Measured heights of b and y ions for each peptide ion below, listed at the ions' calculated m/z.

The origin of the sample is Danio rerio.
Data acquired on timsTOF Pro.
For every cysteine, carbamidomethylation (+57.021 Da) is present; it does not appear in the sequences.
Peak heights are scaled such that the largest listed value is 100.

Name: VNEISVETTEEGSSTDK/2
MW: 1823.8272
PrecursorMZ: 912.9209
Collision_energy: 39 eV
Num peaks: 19
214.119 56 b2
262.140 40 y2
343.161 100 b3
363.187 61 y3
450.219 12 y4
456.245 48 b4
537.251 51 y5
543.277 22 b5
594.273 52 y6
642.346 34 b6
723.316 58 y7
771.388 17 b7
852.358 13 y8
872.436 9 b8
953.406 19 y9
1054.453 47 y10
1183.496 41 y11
1282.564 34 y12
1369.597 25 y13

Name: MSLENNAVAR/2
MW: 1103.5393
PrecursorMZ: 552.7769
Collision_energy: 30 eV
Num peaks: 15
219.080 12 b2
246.156 15 y2
332.164 10 b3
345.224 27 y3
416.262 19 y4
461.206 7 b4
530.305 15 y5
575.249 8 b5
644.347 100 y6
689.292 11 b6
760.329 4 b7
773.390 27 y7
859.398 3 b8
886.474 14 y8
973.506 8 y9

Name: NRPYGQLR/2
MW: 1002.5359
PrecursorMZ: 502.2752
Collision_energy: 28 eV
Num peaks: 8
288.203 33 y2
473.283 65 y4
531.267 100 b4
588.289 33 b5
636.346 40 y5
716.347 49 b6
733.399 32 y6
829.432 31 b7

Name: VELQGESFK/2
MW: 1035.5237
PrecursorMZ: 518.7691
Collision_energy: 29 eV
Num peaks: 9
294.181 31 y2
342.202 29 b3
381.213 40 y3
510.256 13 y4
567.277 64 y5
695.336 42 y6
743.357 16 b7
808.420 100 y7
937.463 34 y8

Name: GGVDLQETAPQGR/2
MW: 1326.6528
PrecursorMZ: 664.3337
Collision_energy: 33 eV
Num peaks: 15
214.119 60 b3
329.146 39 b4
360.199 7 y3
442.230 34 b5
457.252 100 y4
528.289 31 y5
570.288 31 b6
629.337 41 y6
699.331 26 b7
758.379 36 y7
800.378 34 b8
871.416 21 b9
886.438 25 y8
999.522 8 y9
1096.527 7 b11

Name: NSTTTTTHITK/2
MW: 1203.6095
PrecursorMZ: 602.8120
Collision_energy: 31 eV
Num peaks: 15
248.160 45 y2
303.130 73 b3
361.245 20 y3
404.178 52 b4
498.303 87 y4
599.351 45 y5
606.273 17 b6
700.399 65 y6
707.321 32 b7
801.446 64 y7
844.380 30 b8
902.494 100 y8
957.464 14 b9
1003.542 44 y9
1058.511 13 b10

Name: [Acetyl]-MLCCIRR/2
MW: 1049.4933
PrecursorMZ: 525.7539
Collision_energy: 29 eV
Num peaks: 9
287.142 25 b2
331.220 100 y2
444.304 29 y3
447.173 64 b3
604.335 51 y4
607.204 61 b4
764.365 50 y5
876.389 13 b6
877.449 59 y6

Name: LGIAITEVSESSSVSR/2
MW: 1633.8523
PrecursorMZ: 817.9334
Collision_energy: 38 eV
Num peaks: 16
262.151 97 y2
284.197 57 b3
355.234 100 b4
468.318 40 b5
535.283 60 y5
569.366 26 b6
622.315 36 y6
698.408 58 b7
797.477 23 b8
838.390 81 y8
937.458 40 y9
1066.501 53 y10
1100.583 13 b11
1167.549 13 y11
1280.633 28 y12
1460.748 10 b15